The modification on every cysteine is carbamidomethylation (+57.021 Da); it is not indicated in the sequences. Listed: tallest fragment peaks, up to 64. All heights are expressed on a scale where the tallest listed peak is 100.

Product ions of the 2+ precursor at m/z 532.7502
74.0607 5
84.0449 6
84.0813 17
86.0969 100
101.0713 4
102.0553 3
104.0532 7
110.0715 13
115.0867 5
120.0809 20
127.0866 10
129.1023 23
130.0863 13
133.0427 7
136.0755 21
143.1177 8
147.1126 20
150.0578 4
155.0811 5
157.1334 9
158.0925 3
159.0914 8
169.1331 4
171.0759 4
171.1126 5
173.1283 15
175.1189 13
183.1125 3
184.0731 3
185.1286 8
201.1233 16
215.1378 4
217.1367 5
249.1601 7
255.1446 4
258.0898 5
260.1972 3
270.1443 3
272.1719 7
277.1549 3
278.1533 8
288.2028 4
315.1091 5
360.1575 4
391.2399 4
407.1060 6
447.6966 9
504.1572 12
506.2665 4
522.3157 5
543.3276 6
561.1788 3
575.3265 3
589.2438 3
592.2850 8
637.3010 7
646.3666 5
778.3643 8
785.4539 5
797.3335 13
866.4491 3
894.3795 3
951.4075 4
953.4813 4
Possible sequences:
- LGPCMDIMK (0.99)
Monoisotopic mass: 1063.4864 Da
Error: -0.6 ppm
Explained intensity: 50%
Precursor neutral mass: 1063.486 Da
Order taken from the database: none
Identified fragments: 86.0969 imm L/I; 129.1023 y1-H2O; 147.1126 y1; 84.0813 imm K-NH3; 797.3335 y6; 130.0863 y1-NH3; 504.1572 internal-PCMD; 447.6966 y7++; 278.1533 y2; 143.1177 a2; 637.3010 y5; 104.0532 imm M; 133.0427 imm C(cam); 407.1060 internal-CMD; 171.1126 b2; 315.1091 internal-GPC; 506.2665 y4; 391.2399 y3; 951.4075 y8; 360.1575 internal-MDI; 894.3795 y7

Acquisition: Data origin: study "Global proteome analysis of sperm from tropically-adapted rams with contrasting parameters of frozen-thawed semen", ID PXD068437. This one is from Ovis aries. Sample details: strain: hair sheep. The digest was prepared with trypsin. The instrument was Q Exactive Plus.